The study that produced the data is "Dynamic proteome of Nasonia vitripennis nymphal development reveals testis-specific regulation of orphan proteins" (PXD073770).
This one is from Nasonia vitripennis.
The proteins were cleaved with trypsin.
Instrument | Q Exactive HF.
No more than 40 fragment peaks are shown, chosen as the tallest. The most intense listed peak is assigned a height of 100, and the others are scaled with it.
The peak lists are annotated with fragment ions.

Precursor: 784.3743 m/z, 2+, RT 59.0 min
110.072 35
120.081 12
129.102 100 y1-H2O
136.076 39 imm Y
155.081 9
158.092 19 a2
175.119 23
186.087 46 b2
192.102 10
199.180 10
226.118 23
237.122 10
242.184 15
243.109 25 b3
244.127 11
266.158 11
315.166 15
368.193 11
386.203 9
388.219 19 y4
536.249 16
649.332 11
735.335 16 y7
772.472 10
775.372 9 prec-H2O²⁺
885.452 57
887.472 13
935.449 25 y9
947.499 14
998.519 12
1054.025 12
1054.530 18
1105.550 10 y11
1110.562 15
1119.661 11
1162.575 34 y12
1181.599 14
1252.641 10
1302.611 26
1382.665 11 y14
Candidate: NAGYGGLSLSMEGPSK (90%)
PTMs: none
Chemical formula: C66H106N18O24S
Monoisotopic mass: 1566.7348 Da
Cleavages seen: 7 of 15
Measured neutral mass: 1566.734 Da
Residues the ladder does not order: N1-A2, G6-L7, S8-L9, S10-E12, G13-K16
Looks chimeric with: ATAAAAYNALIC(cam)GTAK [z=2] - 244.13 b3 | 315.17 b4 | 386.20 b5 | 536.25 y5 | 649.33 y6 | 947.50 y9 | 1110.56 y10 | 1181.60 y11 | 1252.64 y12